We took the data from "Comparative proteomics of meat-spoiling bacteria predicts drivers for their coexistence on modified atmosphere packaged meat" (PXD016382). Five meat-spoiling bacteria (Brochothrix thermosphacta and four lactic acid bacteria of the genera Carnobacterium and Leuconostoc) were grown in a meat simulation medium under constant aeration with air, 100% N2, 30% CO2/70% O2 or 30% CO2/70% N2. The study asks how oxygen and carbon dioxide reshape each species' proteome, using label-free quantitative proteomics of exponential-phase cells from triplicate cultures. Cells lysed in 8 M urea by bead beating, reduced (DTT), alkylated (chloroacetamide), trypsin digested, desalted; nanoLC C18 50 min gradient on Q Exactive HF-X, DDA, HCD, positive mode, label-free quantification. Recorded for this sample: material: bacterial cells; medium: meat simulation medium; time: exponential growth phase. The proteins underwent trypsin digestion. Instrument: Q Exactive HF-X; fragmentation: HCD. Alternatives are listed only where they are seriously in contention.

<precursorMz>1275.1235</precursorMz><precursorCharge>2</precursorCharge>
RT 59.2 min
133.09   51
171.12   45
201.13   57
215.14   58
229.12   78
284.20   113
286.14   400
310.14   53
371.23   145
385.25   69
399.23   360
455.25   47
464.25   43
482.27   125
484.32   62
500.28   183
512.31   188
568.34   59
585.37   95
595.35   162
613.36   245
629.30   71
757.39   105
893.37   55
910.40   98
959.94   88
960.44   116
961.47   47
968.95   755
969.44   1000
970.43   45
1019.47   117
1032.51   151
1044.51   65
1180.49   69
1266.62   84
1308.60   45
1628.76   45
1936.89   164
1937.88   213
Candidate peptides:
  DIGLLTPPDFSFSDTADKHSATDV: 90%
Modified residues: none | Chemical formula: C112H169N27O41 | Calculated monoisotopic mass: 2548.1969 Da | Error: +13.9 ppm | Cleavages seen: 8 of 23 | Measured neutral mass: 2548.232 Da | Order not fixed by the main ion series: D1-I2, P7-D14, T15-D17, H19-V24
Annotation: y6+ 629.30; y7+ 757.39; y10+ 1044.51; y18+ 1936.89; y18++ 968.95; y19++ 1019.47; b2+ 229.12; b3+ 286.14; b4+ 399.23; b5+ 512.31; b6+ 613.36; y18-H2O++ 959.94; y18-NH3++ 960.44; b6-H2O+ 595.35; a2+ 201.13; a4+ 371.23; a5+ 484.32; a6+ 585.37; parent-NH3++ 1266.62; internal IG 171.12; internal LT 215.14; internal IGL 284.20; internal PPD 310.14; internal GLLT 385.25; y18++ isotope 969.44; y18+ isotope 1937.88